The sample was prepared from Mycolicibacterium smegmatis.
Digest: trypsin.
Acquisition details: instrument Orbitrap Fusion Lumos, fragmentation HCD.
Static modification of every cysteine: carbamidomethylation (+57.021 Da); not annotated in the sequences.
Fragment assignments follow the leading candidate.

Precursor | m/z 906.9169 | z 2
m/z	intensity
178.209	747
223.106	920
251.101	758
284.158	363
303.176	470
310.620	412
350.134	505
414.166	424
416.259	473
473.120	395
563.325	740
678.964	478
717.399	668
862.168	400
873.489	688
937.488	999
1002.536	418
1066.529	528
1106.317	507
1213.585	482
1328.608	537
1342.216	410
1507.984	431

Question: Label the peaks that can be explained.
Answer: 303.176 = y2 +QR, 416.259 = y3 +L, 563.325 = y4 +F, 937.488 = y8, 1066.529 = y9 +E, 251.101 = b2 +SY, 414.166 = b3 +Y, 717.399 = y6-CH4SO, 873.489 = y8-CH4SO, 1002.536 = y9-CH4SO, 223.106 = a2, 350.134 = YAD internal

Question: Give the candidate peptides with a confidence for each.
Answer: SYYADFEGVM[Oxidation]AFLQR
Match confidence: 99%
Also possible: n/a

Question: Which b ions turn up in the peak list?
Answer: b2 and b3.

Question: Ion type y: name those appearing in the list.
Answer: y2, y3, y4, y8 and y9.

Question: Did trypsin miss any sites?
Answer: No missed sites.

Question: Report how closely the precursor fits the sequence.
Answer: The m/z should be 906.9167 in theory, so the error is +0.2 ppm.